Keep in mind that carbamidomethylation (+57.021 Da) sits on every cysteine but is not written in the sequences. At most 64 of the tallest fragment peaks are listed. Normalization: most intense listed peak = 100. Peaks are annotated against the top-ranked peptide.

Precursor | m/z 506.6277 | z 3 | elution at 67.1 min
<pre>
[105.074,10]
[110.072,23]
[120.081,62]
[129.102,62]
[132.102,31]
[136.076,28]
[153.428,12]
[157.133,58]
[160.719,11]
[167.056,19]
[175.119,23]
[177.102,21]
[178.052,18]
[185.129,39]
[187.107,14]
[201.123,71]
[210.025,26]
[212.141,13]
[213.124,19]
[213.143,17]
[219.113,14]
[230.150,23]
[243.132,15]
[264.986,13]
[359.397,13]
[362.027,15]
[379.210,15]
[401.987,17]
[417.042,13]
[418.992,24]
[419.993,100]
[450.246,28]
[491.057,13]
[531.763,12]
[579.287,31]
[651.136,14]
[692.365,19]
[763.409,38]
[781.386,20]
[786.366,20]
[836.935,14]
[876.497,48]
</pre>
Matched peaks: 175.119 (y1 +R), 379.210 (y3 +GF), 450.246 (y4 +A), 579.287 (y5 +E), 692.365 (y6 +I), 763.409 (y7 +A), 876.497 (y8 +L), 185.129 (b2 +AL), 157.133 (a2), 120.081 (immonium F)
Peptide call: ALEVTKLAIEAGFR (confidence 99%)
Modifications: none
Formula: C69H116N18O20
Calculated mass: 1516.8613 Da
Precursor error: -0.0 ppm
Share of listed intensity explained: 33%
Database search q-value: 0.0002
Neutral mass: 1516.861 Da
Stretches of unproven order: A1-L2, E3-K6, G12-F13

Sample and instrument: Proteomic profiling of Vero E6 cells infected with the SARS-CoV-2 isolate Italy-INMI1, aimed at defining viral peptides suitable for detection. Cells were harvested 4 days after infection at a multiplicity of infection of 0.01. Conditions of this sample: organism: Chlorocebus sabaeus and SARS-CoV-2; strain: Vero E6 cells; virus isolate Italy-INMI1; material: cells; treatment: SARS-CoV-2 infection; dose: multiplicity of infection 0.01; time: 4 days post-infection. The proteins were cleaved with trypsin. The data come from Q Exactive HF.